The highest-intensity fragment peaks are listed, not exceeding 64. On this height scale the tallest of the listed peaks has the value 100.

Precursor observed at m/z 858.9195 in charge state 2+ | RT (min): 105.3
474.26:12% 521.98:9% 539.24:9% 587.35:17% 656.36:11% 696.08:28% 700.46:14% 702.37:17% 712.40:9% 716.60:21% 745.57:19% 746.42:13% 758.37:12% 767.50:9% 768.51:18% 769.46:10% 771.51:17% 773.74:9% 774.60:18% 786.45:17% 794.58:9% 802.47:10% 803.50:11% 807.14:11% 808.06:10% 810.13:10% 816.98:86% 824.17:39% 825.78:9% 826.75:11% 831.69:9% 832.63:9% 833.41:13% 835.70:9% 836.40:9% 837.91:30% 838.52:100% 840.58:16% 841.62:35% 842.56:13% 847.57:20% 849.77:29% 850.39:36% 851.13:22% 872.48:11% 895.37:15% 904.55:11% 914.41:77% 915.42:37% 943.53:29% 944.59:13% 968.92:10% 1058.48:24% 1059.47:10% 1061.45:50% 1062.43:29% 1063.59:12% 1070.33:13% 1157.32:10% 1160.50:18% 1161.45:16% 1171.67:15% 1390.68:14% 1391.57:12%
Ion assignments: 539.24 b5-H2O; 656.36 b6; 702.37 y5; 745.57 y12(2+); 786.45 b7-NH3; 803.50 b7; 849.77 parent-H2O(2+); 872.48 a8; 914.41 y7; 915.42 y7 13C; 1061.45 y8; 1062.43 y8 13C; 1160.50 y9; 1161.45 y9 13C; 1390.68 y11; 1391.57 y11 13C
Assignment: NLVTEVFPDHDFQR (confidence 99%)
PTMs: none | Elemental formula: C77H113N21O24 | Matched intensity: 30% | Bonds covered: 6 of 13 | Protein's organism: Magallana gigas | Measured neutral mass: 1715.824 Da

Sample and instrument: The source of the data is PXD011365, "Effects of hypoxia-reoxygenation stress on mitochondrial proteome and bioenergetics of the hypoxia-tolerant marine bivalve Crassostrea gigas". Organism of origin: Magallana gigas. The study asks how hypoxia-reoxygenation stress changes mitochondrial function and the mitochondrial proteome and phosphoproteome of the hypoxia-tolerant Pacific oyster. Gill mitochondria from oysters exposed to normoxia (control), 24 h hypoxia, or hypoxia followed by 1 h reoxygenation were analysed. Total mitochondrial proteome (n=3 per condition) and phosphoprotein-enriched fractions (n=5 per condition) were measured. Experimental condition: material: gill mitochondria; extract: phosphoprotein-enriched mitochondrial proteins. The peptides result from digestion with trypsin. Fragmentation = CID. Low-resolution MS/MS; allow 0.5 m/z on fragment masses.